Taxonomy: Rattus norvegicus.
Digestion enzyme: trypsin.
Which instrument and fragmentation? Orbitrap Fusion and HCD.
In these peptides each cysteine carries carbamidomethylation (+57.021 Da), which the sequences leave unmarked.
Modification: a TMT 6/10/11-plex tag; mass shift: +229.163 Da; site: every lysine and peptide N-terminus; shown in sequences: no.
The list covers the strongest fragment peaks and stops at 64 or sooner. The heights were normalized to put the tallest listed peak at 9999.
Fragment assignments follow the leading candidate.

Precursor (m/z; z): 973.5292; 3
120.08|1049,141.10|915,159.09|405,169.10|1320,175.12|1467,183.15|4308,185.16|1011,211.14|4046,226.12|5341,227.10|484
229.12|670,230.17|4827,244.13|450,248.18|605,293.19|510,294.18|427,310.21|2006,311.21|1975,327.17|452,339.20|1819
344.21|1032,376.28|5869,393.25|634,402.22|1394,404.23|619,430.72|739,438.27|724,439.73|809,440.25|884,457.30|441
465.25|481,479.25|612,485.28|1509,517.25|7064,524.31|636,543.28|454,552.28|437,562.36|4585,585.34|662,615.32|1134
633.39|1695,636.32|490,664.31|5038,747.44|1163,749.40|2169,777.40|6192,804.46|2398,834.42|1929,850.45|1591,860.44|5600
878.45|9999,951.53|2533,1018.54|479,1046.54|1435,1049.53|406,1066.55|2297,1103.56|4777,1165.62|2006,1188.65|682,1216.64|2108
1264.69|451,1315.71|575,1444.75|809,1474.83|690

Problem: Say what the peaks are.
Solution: {"y1": 376.28, "y2": 562.36, "y3": 633.39, "y4": 747.44, "y5": 804.46, "y6": 951.53, "y7": 1066.55, "y8": 1165.62, "y9": 1264.69, "y11": 1474.83, "b2": 402.22, "b3": 517.25, "b4": 664.31, "b5": 777.40, "b6": 878.45, "b8": 1046.54, "b9": 1103.56, "b10": 1216.64, "b11": 1315.71, "b12": 1444.75, "y7-NH3": 1049.53, "b6-H2O": 860.44, "a4": 636.32, "a5": 749.40, "a6": 850.45, "a8": 1018.54, "a10": 1188.65, "int(PA-CO)": 141.10, "int(PA)": 169.10, "int(PL-CO)": 183.15, "int(PL)": 211.14, "int(PAG)": 226.12, "int(EP)": 227.10, "int(VE)": 229.12, "int(PLV)": 310.21, "int(TPAG)": 327.17, "int(PAGL)": 339.20, "int(PAGLV)": 438.27, "int(PLVVD)": 524.31, "imm. F": 120.08, "imm. W": 159.09, "cleaved tag": 230.17}

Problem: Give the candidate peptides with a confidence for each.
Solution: GDDFLTPAGLVEPLVVDFGNAWK [almost certain]